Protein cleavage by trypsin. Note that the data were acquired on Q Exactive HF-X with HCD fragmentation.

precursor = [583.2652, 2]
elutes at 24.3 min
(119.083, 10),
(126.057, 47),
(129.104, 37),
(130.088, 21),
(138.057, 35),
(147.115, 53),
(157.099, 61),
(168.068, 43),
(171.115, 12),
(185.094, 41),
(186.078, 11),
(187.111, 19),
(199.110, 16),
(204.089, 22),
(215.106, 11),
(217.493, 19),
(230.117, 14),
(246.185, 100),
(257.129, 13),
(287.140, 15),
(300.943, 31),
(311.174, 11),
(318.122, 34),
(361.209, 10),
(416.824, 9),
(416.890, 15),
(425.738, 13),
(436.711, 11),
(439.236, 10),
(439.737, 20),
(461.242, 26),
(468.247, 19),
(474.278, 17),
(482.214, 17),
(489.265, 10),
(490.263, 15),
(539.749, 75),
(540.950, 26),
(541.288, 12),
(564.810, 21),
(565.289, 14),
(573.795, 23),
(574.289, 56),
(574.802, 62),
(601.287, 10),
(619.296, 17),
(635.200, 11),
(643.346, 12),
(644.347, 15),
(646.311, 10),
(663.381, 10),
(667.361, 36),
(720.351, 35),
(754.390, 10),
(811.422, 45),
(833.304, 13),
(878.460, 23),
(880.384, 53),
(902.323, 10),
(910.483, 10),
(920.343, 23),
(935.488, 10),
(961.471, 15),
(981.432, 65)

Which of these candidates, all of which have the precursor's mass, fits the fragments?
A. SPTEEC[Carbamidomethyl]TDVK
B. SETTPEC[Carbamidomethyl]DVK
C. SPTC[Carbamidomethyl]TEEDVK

Final answer: C, SPTC[Carbamidomethyl]TEEDVK.

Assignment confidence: firm, 99%
Labelled peaks: 129.104 y1-H2O+; 130.088 y1-NH3+; 147.115 y1+; 157.099 a2+; 185.094 b2+; 246.185 y2+; 361.209 y3+; 482.214 y8-H2O++; 490.263 y4+; 539.749 y9++; 601.287 y5-H2O+; 619.296 y5+; 720.351 y6+; 880.384 y7+; 920.343 b8+; 981.432 y8+